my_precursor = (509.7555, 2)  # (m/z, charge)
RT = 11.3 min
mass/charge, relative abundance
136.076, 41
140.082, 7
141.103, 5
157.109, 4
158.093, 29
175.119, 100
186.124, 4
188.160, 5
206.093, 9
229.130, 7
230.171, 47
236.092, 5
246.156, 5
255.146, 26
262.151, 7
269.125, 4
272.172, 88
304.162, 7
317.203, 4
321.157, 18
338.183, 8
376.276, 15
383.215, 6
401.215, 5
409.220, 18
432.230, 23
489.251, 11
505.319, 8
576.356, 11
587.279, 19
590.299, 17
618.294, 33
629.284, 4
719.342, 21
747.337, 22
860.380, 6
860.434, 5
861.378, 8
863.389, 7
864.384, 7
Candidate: (+229.16)-SN(+0.98)GEEPR (0.99)
Molecular formula: C38[13C]4H68N11[15N]O17 | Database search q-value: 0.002 | Taxon: Mus musculus
Explained peaks: {"y1": 175.119, "y2": 272.172, "cleaved tag": 230.171, "b4": 618.294, "y1-NH3": 158.093, "y2-NH3": 255.146, "b2": 432.230, "b5": 747.337, "a5": 719.342, "y5": 587.279, "a4": 590.299, "b3": 489.251, "y3": 401.215, "b1": 317.203, "y1-H2O": 157.109}

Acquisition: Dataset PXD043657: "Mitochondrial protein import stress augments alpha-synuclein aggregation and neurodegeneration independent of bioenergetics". Source species: Mus musculus. Sample conditions: material: spinal cord, Triton X-100 insoluble fraction; extract: 0.5% Triton X-100 insoluble fraction. The sample was digested using trypsin. Data were collected on Orbitrap Fusion Lumos.